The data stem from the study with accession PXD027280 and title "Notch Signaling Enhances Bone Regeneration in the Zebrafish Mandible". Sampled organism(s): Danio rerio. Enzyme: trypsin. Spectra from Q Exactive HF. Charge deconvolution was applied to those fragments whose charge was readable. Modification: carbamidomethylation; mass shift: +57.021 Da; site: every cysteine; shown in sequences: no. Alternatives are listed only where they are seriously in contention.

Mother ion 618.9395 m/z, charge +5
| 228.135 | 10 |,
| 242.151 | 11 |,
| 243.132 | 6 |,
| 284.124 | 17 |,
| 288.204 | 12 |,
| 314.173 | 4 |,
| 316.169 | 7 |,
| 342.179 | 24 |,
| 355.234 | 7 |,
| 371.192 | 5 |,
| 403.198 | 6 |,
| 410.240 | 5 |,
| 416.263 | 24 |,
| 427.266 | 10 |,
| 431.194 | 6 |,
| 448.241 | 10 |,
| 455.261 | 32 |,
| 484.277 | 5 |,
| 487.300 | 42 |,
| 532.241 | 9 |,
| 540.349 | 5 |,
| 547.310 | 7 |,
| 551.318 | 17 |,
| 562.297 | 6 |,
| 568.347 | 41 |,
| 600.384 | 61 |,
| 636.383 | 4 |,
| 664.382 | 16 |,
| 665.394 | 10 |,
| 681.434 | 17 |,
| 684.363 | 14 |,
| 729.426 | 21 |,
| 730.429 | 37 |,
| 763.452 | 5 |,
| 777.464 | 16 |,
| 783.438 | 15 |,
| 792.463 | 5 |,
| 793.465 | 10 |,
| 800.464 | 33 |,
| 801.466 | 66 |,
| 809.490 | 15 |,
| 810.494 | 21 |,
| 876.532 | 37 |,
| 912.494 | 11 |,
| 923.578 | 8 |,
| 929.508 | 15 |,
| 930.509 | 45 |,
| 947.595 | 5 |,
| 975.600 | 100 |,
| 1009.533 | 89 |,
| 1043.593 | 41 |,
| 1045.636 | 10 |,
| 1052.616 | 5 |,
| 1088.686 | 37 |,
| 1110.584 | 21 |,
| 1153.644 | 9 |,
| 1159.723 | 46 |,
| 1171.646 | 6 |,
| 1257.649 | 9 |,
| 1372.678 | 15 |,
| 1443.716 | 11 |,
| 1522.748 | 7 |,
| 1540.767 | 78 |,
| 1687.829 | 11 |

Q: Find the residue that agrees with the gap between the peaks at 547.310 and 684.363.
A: The gap equals 137.053 and corresponds to histidine (H), which has a residue mass of 137.059.

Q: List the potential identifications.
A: ILSHNVIVVIAMLFPADFTPEVHVSVDK
Match confidence: 99%

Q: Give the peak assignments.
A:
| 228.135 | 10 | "unassigned",
| 242.151 | 11 | "unassigned",
| 243.132 | 6 | "unassigned",
| 284.124 | 17 | "internal PAD",
| 288.204 | 12 | "unassigned",
| 314.173 | 4 | "unassigned",
| 316.169 | 7 | "internal IAM",
| 342.179 | 24 | "unassigned",
| 355.234 | 7 | "unassigned",
| 371.192 | 5 | "unassigned",
| 403.198 | 6 | "unassigned",
| 410.240 | 5 | "unassigned",
| 416.263 | 24 | "unassigned",
| 427.266 | 10 | "unassigned",
| 431.194 | 6 | "internal FPAD",
| 448.241 | 10 | "y_4",
| 455.261 | 32 | "unassigned",
| 484.277 | 5 | "unassigned",
| 487.300 | 42 | "unassigned",
| 532.241 | 9 | "internal PADFT",
| 540.349 | 5 | "unassigned",
| 547.310 | 7 | "y_5",
| 551.318 | 17 | "unassigned",
| 562.297 | 6 | "internal PEVHV",
| 568.347 | 41 | "unassigned",
| 600.384 | 61 | "unassigned",
| 636.383 | 4 | "a_6",
| 664.382 | 16 | "b_6",
| 665.394 | 10 | "unassigned",
| 681.434 | 17 | "unassigned",
| 684.363 | 14 | "y_6",
| 729.426 | 21 | "unassigned",
| 730.429 | 37 | "unassigned",
| 763.452 | 5 | "unassigned",
| 777.464 | 16 | "b_7",
| 783.438 | 15 | "y_7",
| 792.463 | 5 | "unassigned",
| 793.465 | 10 | "unassigned",
| 800.464 | 33 | "unassigned",
| 801.466 | 66 | "unassigned",
| 809.490 | 15 | "unassigned",
| 810.494 | 21 | "unassigned",
| 876.532 | 37 | "b_8",
| 912.494 | 11 | "unassigned",
| 923.578 | 8 | "unassigned",
| 929.508 | 15 | "unassigned",
| 930.509 | 45 | "unassigned",
| 947.595 | 5 | "unassigned",
| 975.600 | 100 | "b_9",
| 1009.533 | 89 | "y_9",
| 1043.593 | 41 | "unassigned",
| 1045.636 | 10 | "unassigned",
| 1052.616 | 5 | "unassigned",
| 1088.686 | 37 | "b_10",
| 1110.584 | 21 | "y_10",
| 1153.644 | 9 | "unassigned",
| 1159.723 | 46 | "b_11",
| 1171.646 | 6 | "unassigned",
| 1257.649 | 9 | "y_11",
| 1372.678 | 15 | "y_12",
| 1443.716 | 11 | "y_13",
| 1522.748 | 7 | "y_14-H2O",
| 1540.767 | 78 | "y_14",
| 1687.829 | 11 | "y_15"

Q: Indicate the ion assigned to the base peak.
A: m/z 975.600 represents b_9, namely the first 9 residues (ILSHNVIVV), charge 1+.

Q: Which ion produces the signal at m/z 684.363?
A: m/z 684.363 is assigned as y_6, that is, the last 6 residues (HVSVDK), charge 1+.

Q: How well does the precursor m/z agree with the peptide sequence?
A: The theoretical value, m/z 618.9397, yields a relative error of -0.4 ppm.

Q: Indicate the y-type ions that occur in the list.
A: y4, y5, y6, y7, y9, y10, y11, y12, y13, y14 and y15.